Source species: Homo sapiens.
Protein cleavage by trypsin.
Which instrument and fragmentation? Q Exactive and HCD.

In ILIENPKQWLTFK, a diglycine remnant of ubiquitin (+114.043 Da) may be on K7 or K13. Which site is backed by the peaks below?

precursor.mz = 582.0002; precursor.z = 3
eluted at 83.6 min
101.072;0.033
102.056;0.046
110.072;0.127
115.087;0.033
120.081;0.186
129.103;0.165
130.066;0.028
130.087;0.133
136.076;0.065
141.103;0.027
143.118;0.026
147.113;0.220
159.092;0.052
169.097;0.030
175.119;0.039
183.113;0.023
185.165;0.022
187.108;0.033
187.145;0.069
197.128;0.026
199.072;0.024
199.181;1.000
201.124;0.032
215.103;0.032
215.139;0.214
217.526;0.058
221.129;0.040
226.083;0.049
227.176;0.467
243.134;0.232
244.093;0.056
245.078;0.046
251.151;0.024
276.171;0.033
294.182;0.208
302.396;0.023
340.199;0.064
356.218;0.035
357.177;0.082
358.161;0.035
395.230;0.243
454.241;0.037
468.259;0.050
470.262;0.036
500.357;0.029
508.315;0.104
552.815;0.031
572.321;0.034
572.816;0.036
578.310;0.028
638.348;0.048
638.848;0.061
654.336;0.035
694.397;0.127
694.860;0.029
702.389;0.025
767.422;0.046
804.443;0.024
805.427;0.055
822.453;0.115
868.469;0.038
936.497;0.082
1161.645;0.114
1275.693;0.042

y1 at 147.113, y2 at 294.182 and y3 at 395.230: consistent with K7, not with K13. site: K7 | peptide: ILIENPK[GG]QWLTFK.

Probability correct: 0.99
Marked peaks:
147.113 → y1
294.182 → y2
395.230 → y3
508.315 → y4
694.397 → y5
822.453 → y6
1161.645 → y8
1275.693 → y9
638.348 → y9++
227.176 → b2
129.103 → y1-H2O
130.087 → y1-NH3
276.171 → y2-H2O
804.443 → y6-H2O
805.427 → y6-NH3
572.321 → y8-H2O++
572.816 → y8-NH3++
199.181 → a2
187.145 → internal LT-CO
197.128 → internal LT-H2O
215.139 → internal LT
226.083 → internal EN-H2O
243.134 → internal IE
244.093 → internal EN
340.199 → internal PK[GG]
356.218 → internal LIE
357.177 → internal IEN
454.241 → internal NPK[GG]
468.259 → internal PK[GG]Q
470.262 → internal LIEN
654.336 → internal PK[GG]QW
767.422 → internal PK[GG]QWL
868.469 → internal PK[GG]QWLT
101.072 → imm(Q)
102.056 → imm(E)
120.081 → imm(F)
159.092 → imm(W)
638.848 → y9++ isotope